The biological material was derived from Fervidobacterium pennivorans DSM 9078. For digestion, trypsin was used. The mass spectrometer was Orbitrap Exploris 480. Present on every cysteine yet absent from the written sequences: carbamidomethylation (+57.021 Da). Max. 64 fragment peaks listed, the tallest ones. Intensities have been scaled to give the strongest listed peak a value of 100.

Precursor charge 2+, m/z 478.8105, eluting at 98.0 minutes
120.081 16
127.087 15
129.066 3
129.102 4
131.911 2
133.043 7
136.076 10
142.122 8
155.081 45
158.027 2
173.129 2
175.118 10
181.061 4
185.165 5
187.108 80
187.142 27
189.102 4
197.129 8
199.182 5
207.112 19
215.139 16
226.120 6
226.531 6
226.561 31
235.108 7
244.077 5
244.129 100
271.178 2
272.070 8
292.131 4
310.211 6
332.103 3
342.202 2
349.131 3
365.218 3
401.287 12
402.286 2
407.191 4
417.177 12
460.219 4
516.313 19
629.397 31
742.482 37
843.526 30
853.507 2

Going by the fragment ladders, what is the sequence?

The neutral mass is 955.606 Da for the 2+ precursor at m/z 478.8105.

Reading from the C-terminal end, the y series starts at water plus a proton (19.018):
y1 175.118: +156.100 = R
y3 401.287: +226.169 = perhaps L/I + L/I
y4 516.313: +115.026 = D
y5 629.397: +113.084 = L/I
y6 742.482: +113.085 = L/I
y7 843.526: +101.044 = T
From the last y ion to the intact peptide (MH+): 113.09 = L/I

So far the sequence reads LTLLD<226.169>R, with masses in place of the unread parts. L stands for leucine or isoleucine, which have the same mass.

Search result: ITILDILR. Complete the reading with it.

IL weighs 226.168, for the gap of 226.169.
Its calculated mass is 955.607 Da, and the precursor gives 955.606.

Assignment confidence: 99%
Peak assignments: 175.118 -> y(1) | 187.142 -> a(2) | 197.129 -> b(2)-H2O | 215.139 -> b(2) | 271.178 -> y(2)-NH3 | 310.211 -> b(3)-H2O | 342.202 -> int ILD | 401.287 -> y(3) | 516.313 -> y(4) | 629.397 -> y(5) | 742.482 -> y(6) | 843.526 -> y(7)